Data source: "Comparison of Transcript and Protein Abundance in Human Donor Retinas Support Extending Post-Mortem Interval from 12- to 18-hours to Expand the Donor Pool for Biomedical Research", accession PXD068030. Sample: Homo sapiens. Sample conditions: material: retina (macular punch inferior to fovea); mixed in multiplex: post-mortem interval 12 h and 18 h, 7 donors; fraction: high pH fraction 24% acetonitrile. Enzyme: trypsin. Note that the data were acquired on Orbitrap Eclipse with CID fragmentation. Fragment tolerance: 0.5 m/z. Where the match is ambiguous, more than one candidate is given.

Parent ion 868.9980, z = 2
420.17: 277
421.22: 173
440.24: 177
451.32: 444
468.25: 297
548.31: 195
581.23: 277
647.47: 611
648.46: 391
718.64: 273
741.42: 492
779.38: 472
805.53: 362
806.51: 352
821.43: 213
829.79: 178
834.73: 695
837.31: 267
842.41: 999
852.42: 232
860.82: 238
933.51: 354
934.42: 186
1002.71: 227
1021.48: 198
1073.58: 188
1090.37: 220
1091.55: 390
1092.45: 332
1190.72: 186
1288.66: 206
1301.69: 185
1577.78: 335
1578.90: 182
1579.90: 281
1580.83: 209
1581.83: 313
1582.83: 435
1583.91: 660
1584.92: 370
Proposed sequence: [TMTpro]-DQGPMVSAPVK[TMTpro], confident, 99%
Mods: a TMTpro tag on the N-terminus and a TMTpro tag on K11; Elemental formula: C64[13C]14H131N15[15N]4O22S; Mass error: +1.5 ppm; Share of listed intensity explained: 20%; Bonds covered: 6 of 10; Protein's organism: Homo sapiens; Neutral mass: 1735.981 Da
Fragment annotation: y3 = 647.47, y1 = 451.32, y5 = 805.53, b1 = 420.17, y4 = 718.64, precursor-NH3++ = 860.82, b2 = 548.31, b8-NH3 = 1073.58